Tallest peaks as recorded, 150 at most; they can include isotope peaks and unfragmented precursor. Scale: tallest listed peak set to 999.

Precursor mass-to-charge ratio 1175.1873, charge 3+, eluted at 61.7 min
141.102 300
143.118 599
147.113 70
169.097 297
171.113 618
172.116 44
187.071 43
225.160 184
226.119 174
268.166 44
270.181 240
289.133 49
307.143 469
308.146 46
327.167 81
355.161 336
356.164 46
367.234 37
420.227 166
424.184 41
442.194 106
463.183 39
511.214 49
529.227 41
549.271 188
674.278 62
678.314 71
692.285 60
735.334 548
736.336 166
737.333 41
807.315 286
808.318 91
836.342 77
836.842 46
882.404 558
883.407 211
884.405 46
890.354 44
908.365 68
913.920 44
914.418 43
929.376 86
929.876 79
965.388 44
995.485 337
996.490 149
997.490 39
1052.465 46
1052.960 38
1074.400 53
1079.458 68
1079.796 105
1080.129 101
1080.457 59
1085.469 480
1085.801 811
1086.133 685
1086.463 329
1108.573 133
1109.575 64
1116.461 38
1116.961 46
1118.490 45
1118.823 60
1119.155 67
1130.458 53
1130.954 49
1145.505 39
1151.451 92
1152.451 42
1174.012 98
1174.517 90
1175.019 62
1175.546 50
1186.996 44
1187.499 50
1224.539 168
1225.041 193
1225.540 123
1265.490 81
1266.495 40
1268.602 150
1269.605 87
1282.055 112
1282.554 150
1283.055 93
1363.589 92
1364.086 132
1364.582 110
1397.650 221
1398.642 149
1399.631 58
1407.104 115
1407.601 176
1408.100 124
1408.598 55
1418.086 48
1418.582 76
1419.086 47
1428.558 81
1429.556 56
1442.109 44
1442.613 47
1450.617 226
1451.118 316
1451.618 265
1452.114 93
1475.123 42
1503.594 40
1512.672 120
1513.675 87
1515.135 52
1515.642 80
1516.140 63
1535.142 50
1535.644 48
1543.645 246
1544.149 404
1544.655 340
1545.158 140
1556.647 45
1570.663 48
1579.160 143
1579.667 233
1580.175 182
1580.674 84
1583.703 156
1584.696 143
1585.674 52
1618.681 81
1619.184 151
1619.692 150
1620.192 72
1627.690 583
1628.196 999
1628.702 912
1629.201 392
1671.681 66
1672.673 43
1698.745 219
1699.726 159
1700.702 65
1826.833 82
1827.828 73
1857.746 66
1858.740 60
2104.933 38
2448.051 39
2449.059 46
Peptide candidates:
1) GLVPAGESSYDTGGENYKDADEC[Carbamidomethyl]LLFGEEIC[Carbamidomethyl]K	99%
Modifications: carbamidomethylation on C23 and carbamidomethylation on C31 | Calculated mass: 3522.5443 Da | Share of listed intensity explained: 84% | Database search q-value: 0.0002 | Protein match: Latent-transforming growth factor beta-binding protein 1 (Ltbp1, Q8CG19) | Organism: Mus musculus | Neutral mass: 3522.540 Da
Matched peaks:
ion	m/z
y1 +K	147.113
y2 +C[Carbamidomethyl]	307.143
y3 +I	420.227
y4 +E	549.271
y5 +E	678.314
y6 +G	735.334
y7 +F	882.404
y8 +L	995.485
y9 +L	1108.573
y10 +C[Carbamidomethyl]	1268.602
y11 +E	1397.650
y12 +D	1512.672
y13 +A	1583.703
y14 +D	1698.745
y15 +K	1826.833
y15 2+	913.920
y17 2+ +NY	1052.465
y19 2+ +GE	1145.505
y21 +TG	2448.051
y21 2+	1224.539
y22 2+ +D	1282.055
y23 2+ +Y	1363.589
y24 2+ +S	1407.104
y25 2+ +S	1450.617
y26 2+ +E	1515.135
y27 2+ +G	1543.645
y28 2+ +A	1579.160
y29 2+ +P	1627.690
y29 3+	1085.469
y30 3+ +V	1118.490
b2 +GL	171.113
b3 +V	270.181
b4 +P	367.234
y2-H2O	289.133
y25-NH3 2+	1442.109
y28-NH3 2+	1570.663
y29-H2O 2+	1618.681
a2	143.118
PA-CO internal	141.102
PA internal	169.097
GE internal	187.071
PAG internal	226.119
VPA internal	268.166
PAGE internal	355.161
PAGES internal	442.194
FGEE internal	463.183
PAGESS internal	529.227
b2 isotope	172.116
y2 isotope	308.146
PAGE internal isotope	356.164
y6 isotope	736.336
y6 2nd isotope	737.333
y7 isotope	883.407
y7 2nd isotope	884.405
y15 2+ isotope	914.418
y8 isotope	996.490
y8 2nd isotope	997.490
y17 2+ isotope	1052.960
y29 3+ isotope	1085.801
y29 3+ 2nd isotope	1086.133
y29 3+ 3rd isotope	1086.463
y9 isotope	1109.575
y30 3+ isotope	1118.823
y30 3+ 2nd isotope	1119.155
y21 2+ isotope	1225.041
y21 2+ 2nd isotope	1225.540
y10 isotope	1269.605
y22 2+ isotope	1282.554
y22 2+ 2nd isotope	1283.055
y23 2+ isotope	1364.086
y23 2+ 2nd isotope	1364.582
y11 isotope	1398.642
y24 2+ isotope	1407.601
y24 2+ 2nd isotope	1408.100
y24 2+ 3rd isotope	1408.598
y25-NH3 2+ isotope	1442.613
y25 2+ isotope	1451.118
y25 2+ 2nd isotope	1451.618
y25 2+ 3rd isotope	1452.114
y12 isotope	1513.675
y26 2+ isotope	1515.642
y26 2+ 2nd isotope	1516.140
y27 2+ isotope	1544.149
y27 2+ 2nd isotope	1544.655
y27 2+ 3rd isotope	1545.158
y28 2+ isotope	1579.667
y28 2+ 2nd isotope	1580.175
y28 2+ 3rd isotope	1580.674
y13 isotope	1584.696
y29-H2O 2+ isotope	1619.184
y29-H2O 2+ 2nd isotope	1619.692
y29-H2O 2+ 3rd isotope	1620.192
y29 2+ isotope	1628.196
y29 2+ 2nd isotope	1628.702
y29 2+ 3rd isotope	1629.201
y15 isotope	1827.828
y21 isotope	2449.059

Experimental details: Derived from Mus musculus. Sample conditions: genotype: wild type; material: platelet releasate; treatment: thrombin 0.5 U/ml; time: 5 min; sex: male. Protease: trypsin. Note that the data were acquired on Q Exactive HF with HCD fragmentation.